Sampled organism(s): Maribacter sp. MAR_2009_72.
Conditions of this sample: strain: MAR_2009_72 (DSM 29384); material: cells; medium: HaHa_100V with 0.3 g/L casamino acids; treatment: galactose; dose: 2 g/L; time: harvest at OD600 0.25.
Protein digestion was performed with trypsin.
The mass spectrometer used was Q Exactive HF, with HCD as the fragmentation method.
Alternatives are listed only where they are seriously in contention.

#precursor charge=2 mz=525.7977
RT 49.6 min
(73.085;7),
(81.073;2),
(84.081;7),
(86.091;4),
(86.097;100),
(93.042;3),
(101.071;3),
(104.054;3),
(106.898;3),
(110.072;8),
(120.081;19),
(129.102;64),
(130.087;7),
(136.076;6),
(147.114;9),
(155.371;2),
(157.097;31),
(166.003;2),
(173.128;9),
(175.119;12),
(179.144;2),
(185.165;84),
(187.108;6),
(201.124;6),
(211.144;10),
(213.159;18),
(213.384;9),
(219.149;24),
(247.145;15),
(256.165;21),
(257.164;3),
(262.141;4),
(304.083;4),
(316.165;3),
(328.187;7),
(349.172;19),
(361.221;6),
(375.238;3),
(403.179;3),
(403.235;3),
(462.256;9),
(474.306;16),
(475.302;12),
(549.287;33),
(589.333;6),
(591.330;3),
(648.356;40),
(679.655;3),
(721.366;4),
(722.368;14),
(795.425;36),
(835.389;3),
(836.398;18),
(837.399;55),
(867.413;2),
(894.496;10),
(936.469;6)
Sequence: GVVFVSISDK (prob. 99%)
Chemical formula: C48H79N11O15
Precursor mass error: +4.9 ppm
Explained intensity: 59%
Cleavages seen: 8 of 9
Observed mass: 1049.581 Da
Fragment assignments: 84.081 imm. K-NH3, 86.097 imm. L/I, 120.081 imm. F, 129.102 a2, 130.087 y1-NH3, 147.114 y1, 157.097 b2, 173.128 internal SI-CO, 187.108 internal VS, 201.124 internal SI, 219.149 internal VF-CO, 247.145 internal VF, 256.165 b3, 262.141 y2, 316.165 y6-NH3++, 349.172 y3, 375.238 a4, 403.235 b4, 462.256 y4, 549.287 y5, 589.333 b6, 648.356 y6, 795.425 y7, 894.496 y8